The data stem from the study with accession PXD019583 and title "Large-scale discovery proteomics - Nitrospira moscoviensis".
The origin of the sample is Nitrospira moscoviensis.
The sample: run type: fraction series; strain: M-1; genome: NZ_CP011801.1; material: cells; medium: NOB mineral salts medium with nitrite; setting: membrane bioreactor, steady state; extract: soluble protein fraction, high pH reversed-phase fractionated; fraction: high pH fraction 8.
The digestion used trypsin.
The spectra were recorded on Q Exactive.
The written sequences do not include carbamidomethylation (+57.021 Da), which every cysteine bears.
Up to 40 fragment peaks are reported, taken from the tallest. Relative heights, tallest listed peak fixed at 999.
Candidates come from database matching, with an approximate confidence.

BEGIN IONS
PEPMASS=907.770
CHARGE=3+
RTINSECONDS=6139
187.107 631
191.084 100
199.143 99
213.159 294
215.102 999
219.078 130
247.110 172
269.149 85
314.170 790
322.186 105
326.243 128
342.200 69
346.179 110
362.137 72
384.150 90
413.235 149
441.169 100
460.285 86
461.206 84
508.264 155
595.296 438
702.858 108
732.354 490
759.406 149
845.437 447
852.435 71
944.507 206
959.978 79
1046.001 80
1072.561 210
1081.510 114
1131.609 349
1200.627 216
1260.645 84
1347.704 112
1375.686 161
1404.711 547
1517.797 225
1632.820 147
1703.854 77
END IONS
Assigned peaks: 322.186 is y2 | 508.264 is y3 | 595.296 is y4 | 732.354 is y5 | 845.437 is y6 | 944.507 is y7 | 1072.561 is y8 | 1200.627 is y9 | 1404.711 is y11 | 702.858 is y11^2 | 1517.797 is y12 | 759.406 is y12^2 | 1632.820 is y13 | 1703.854 is y14 | 852.435 is y14^2 | 959.978 is y17^2 | 1046.001 is y19^2 | 1081.510 is y20^2 | 215.102 is b2 | 314.170 is b3 | 413.235 is b4 | 187.107 is a2 | 191.084 is int(M(ox)A-28) | 199.143 is int(VV) | 219.078 is int(M(ox)A) | 247.110 is int(VM(ox)) | 346.179 is int(VVM(ox))
Shortlist: {"DVVVM(ox)AGDGGTADIGFQQVLHSWFR": 0.99}
Calculated monoisotopic mass: 2720.3017 Da
Explained intensity: 80%
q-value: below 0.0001
From protein: 2-oxoacid:ferredoxin oxidoreductase, beta subunit (forB, A0A0K2G8D4)
Residues: 122-146
Organism: Nitrospira moscoviensis
Looks chimeric with: VLLLDEPFAQIDALTR, charge 2, m/z 907.50; its peaks: 213.159 is b2 | 326.243 is b3 | 460.285 is y4 | 1131.609 is y10 | 1260.645 is y11 | 1375.686 is y12